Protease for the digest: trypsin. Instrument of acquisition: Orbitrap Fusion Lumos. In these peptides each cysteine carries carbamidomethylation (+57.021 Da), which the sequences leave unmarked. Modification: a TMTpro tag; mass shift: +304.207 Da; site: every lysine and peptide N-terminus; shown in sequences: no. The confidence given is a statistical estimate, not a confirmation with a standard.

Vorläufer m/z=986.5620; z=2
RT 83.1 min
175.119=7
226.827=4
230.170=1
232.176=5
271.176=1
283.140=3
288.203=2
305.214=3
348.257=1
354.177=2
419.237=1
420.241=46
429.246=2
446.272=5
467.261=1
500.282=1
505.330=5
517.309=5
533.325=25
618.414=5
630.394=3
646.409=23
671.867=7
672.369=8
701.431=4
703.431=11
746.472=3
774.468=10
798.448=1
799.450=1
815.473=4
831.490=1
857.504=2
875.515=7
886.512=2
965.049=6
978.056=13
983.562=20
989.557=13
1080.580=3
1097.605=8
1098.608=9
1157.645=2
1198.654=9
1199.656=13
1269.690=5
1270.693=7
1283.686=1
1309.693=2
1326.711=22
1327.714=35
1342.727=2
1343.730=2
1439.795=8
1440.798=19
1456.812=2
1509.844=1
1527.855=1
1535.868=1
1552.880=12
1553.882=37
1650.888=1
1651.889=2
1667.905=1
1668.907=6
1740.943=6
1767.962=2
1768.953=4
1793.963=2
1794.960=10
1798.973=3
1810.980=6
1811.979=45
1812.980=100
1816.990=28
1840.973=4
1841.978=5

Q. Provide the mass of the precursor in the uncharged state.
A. It is 1971.109 Da, since (m/z − 1.00728) × 2 gives that value.

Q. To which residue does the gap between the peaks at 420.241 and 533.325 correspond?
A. The peaks are 113.084 apart, matching leucine or isoleucine (L/I) with residue mass 113.084.

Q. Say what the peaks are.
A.
y1 +R: 175.119
y2 +L: 288.203
y4 +GT: 446.272
y5 +A: 517.309
y6 +L: 630.394
y7 +A: 701.431
y8 +N: 815.473
y9 +A: 886.512
y10 +P: 983.562
y11 +N: 1097.605
y12 +T: 1198.654
y13 +A: 1269.690
y14 +G: 1326.711
y15 +L: 1439.795
y16 +L: 1552.880
b1 +D: 420.241
b2 +L: 533.325
b3 +L: 646.409
b4 +G: 703.431
b5 +A: 774.468
b6 +T: 875.515
b7 +N: 989.557
b9 +PA: 1157.645
b11 +NA: 1342.727
y2-NH3: 271.176
y4-NH3: 429.246
y5-NH3: 500.282
y8-NH3: 798.448
y11-NH3: 1080.580
y14-NH3: 1309.693
b6-H2O: 857.504
b15-NH3: 1667.905
a2: 505.330
a3: 618.414
a5: 746.472
precursor-NH3^2+: 978.056
internal NPA: 283.140
internal PANA: 354.177
internal PANAL: 467.261
tag ion: 305.214
y8-NH3 M+1: 799.450
y11 M+1: 1098.608
y13 M+1: 1270.693
y14 M+1: 1327.714
b11 M+1: 1343.730

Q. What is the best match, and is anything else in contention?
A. DLLGATNPANALAGTLR
Confidence: 99%

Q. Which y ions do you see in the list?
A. y1, y2, y4, y5, y6, y7, y8, y9, y10, y11, y12, y13, y14, y15 and y16.